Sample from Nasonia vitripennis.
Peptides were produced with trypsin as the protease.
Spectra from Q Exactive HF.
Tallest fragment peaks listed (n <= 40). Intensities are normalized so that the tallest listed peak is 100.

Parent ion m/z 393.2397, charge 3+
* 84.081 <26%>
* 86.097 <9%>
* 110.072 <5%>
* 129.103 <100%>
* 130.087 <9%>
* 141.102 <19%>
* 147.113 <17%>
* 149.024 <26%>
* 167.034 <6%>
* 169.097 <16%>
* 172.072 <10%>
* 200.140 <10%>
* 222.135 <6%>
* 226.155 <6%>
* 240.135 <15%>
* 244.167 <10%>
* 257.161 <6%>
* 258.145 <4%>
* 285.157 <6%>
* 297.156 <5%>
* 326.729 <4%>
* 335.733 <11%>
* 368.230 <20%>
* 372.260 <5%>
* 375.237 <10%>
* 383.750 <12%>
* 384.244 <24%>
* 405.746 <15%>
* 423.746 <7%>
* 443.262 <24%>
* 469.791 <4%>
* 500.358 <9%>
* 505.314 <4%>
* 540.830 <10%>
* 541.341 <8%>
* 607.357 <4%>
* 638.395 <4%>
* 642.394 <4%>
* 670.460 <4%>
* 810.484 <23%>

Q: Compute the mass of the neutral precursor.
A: In daltons, 1176.697, from (m/z − 1.00728) × 3.

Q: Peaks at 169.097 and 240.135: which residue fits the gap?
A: The spacing of 71.038 matches alanine (A), whose residue mass is 71.037.

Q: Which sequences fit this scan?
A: PAAKPAAKPAQK (confidence 99%)

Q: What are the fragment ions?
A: [(84.081, "K-NH3 immonium"), (129.103, "y1-H2O"), (130.087, "y1-NH3"), (141.102, "a2"), (147.113, "y1"), (169.097, "b2"), (222.135, "y4++"), (240.135, "b3"), (257.161, "y2-H2O"), (258.145, "y2-NH3"), (297.156, "internal PAQ"), (368.230, "b4"), (405.746, "y8++"), (443.262, "y4"), (469.791, "y9++"), (505.314, "y10++"), (540.830, "y11++"), (607.357, "b7"), (642.394, "y6"), (810.484, "y8")]

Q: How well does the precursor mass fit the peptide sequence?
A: Calc. m/z 393.2399, error -0.5 ppm.

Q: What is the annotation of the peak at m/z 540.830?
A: The peak at m/z 540.830 comes from y11++, that is, the last 11 residues (AAKPAAKPAQK), charge 2+.

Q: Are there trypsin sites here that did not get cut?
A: Zero.